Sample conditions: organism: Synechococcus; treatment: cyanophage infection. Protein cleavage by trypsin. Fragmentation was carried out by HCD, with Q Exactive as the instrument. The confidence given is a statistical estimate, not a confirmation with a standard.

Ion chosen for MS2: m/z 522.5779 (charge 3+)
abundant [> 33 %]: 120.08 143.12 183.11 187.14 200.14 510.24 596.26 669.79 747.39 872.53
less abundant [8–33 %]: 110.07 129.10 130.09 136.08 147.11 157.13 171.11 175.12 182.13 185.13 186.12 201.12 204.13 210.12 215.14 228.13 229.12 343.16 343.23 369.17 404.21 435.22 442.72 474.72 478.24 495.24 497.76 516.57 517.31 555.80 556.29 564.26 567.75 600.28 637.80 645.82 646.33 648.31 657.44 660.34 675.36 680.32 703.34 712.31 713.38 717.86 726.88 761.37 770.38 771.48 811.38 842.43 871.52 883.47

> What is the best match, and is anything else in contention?
  QVFGN[+0.9840]AHVM[+15.9949]NFER (prob. 0.99)

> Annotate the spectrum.
m/z 175.12: y1
m/z 712.31: y5
m/z 811.38: y6
m/z 474.72: y7^2+
m/z 510.24: y8^2+
m/z 567.75: y9^2+
m/z 596.26: y10^2+
m/z 669.79: y11^2+
m/z 228.13: b2
m/z 648.31: y5-64
m/z 442.72: y7-64^2+
m/z 478.24: y8-64^2+
m/z 564.26: y10-64^2+
m/z 637.80: y11-64^2+
m/z 210.12: b2-18
m/z 600.28: b6-18
m/z 369.17: b7-18^2+
m/z 200.14: a2
m/z 516.57: precursor-18^3+
m/z 110.07: immonium H
m/z 120.08: immonium F